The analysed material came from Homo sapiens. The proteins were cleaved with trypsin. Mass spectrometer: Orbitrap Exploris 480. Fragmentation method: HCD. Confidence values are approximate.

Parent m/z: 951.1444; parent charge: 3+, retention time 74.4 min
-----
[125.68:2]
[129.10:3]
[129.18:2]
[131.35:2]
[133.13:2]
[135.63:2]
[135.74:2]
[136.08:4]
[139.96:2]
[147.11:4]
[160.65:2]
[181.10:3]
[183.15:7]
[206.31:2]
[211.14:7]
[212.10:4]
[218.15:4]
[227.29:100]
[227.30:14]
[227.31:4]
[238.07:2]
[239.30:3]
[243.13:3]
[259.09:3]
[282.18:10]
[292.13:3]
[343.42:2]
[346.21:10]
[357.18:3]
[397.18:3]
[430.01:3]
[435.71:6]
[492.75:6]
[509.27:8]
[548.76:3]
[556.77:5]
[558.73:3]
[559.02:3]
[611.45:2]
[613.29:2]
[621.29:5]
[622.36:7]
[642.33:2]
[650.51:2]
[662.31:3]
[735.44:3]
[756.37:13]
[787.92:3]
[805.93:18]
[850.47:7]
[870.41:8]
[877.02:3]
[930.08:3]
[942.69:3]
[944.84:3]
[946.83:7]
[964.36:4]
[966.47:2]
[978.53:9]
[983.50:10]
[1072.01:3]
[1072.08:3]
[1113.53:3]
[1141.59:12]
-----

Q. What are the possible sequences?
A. NPNAM[+15.9949]LVNLEEPLASTYQDILYQAK
P(correct): 0.99

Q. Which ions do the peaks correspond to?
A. y1-H2O 129.10 | Imm-Y 136.08 | y1 147.11 | b2 212.10 | y2 218.15 | int PLA 282.18 | y3 346.21 | int NLE 357.18 | b4 397.18 | y4 509.27 | y5 622.36 | int PNAM[+15.9949]LV 642.33 | y6 735.44 | b7 756.37 | y14^2 805.93 | y7 850.47 | b8 870.41 | b9-NH3 966.47 | y8 978.53 | b9 983.50 | y9 1141.59

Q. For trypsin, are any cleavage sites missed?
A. Missed sites: 0.

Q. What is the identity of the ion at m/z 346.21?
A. mz=346.21; ion=y3; description=the last 3 residues (QAK), charge 1+

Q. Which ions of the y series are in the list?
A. y1, y2, y3, y4, y5, y6, y7, y8, y9 and y14.